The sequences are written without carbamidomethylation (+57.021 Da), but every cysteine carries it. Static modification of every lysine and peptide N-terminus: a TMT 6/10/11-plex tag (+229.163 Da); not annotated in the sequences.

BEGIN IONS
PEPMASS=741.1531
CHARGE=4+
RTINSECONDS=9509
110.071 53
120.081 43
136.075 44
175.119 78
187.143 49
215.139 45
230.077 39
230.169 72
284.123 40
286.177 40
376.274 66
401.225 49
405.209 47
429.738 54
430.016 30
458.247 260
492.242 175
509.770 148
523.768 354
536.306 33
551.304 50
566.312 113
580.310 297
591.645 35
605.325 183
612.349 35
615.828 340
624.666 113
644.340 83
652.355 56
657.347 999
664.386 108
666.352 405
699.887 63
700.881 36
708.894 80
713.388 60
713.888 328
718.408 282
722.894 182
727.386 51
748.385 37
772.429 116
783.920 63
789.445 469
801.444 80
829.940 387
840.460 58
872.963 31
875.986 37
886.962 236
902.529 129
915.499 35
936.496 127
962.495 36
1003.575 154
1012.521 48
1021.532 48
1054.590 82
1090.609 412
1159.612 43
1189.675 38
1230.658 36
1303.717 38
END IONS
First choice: YGTLHGGMIATLVDNVSTLALISTER - 99%
Modifications: only the fixed ones
Chemical formula: C127[13C]4H218N33[15N]O41S
Error: -0.4 ppm
Intensity explained: 83%
Protein: Thioesterase domain-containing protein (ACOT13, A0ABI7ZDU6)
Protein positions: 52-77
Species: Felis catus
Observed mass: 2960.583 Da
Assigned peaks: 175.119 (y(1)) | 405.209 (y(3)) | 492.242 (y(4)) | 605.325 (y(5)) | 718.408 (y(6)) | 789.445 (y(7)) | 902.529 (y(8)) | 1003.575 (y(9)) | 1090.609 (y(10)) | 1189.675 (y(11)) | 1303.717 (y(12)) | 551.304 (b(3)) | 664.386 (b(4)) | 801.444 (b(5)) | 401.225 (b(5)++) | 429.738 (b(6)++) | 458.247 (b(7)++) | 523.768 (b(8)++) | 1159.612 (b(9)) | 580.310 (b(9)++) | 1230.658 (b(10)) | 615.828 (b(10)++) | 666.352 (b(11)++) | 722.894 (b(12)++) | 772.429 (b(13)++) | 829.940 (b(14)++) | 886.962 (b(15)++) | 936.496 (b(16)++) | 840.460 (b(6)-H2O) | 657.347 (b(11)-H2O++) | 713.888 (b(12)-H2O++) | 1021.532 (b(18)-H2O++) | 187.143 (int TL-CO) | 215.139 (int TL) | 230.077 (int DN) | 286.177 (int IAT) | 110.071 (imm(H)) | 136.075 (imm(Y)) | 230.169 (whole tag)

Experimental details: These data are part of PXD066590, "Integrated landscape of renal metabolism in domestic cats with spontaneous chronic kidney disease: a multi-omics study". The sample analysed here came from Felis catus. Sample details: material: kidney medulla. Protease for the digest: trypsin. Run on Orbitrap Fusion Lumos.